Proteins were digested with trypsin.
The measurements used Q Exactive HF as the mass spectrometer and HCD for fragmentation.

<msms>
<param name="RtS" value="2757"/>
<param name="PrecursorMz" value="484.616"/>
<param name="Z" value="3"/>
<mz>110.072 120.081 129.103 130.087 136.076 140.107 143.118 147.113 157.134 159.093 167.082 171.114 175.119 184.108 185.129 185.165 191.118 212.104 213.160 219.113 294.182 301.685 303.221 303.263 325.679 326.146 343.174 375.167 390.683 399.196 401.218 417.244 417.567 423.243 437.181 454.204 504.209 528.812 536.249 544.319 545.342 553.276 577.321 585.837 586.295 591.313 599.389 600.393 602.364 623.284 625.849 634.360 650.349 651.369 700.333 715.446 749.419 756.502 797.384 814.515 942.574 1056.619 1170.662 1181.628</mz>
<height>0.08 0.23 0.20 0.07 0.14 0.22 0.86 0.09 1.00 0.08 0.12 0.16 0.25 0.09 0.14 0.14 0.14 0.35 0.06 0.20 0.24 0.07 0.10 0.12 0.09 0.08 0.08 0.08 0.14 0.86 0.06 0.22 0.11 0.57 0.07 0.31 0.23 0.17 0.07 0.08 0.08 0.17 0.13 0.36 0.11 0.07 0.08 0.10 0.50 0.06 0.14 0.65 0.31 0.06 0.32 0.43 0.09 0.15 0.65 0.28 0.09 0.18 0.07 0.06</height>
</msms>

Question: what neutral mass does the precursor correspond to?
A neutral mass of 1450.826 Da follows from (m/z − 1.00728) × 3.

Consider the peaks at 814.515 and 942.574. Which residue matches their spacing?
The two peaks differ by 128.059; this matches glutamine (Q), residue mass 128.059.

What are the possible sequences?
AIPNNQVLGKIER (0.99)

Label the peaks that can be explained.
157.13 a2, 175.12 y1, 185.13 b2, 301.69 y5(2+), 326.15 PNN internal, 417.24 y3, 423.24 y11(3+), 454.20 PNNQ internal, 528.81 y9(2+), 545.34 y4, 553.28 PNNQV internal, 577.32 y10-17(2+), 585.84 y10(2+), 602.36 y5, 625.85 y11-17(2+), 634.36 y11(2+), 715.45 y6, 814.52 y7, 942.57 y8, 1056.62 y9, 1170.66 y10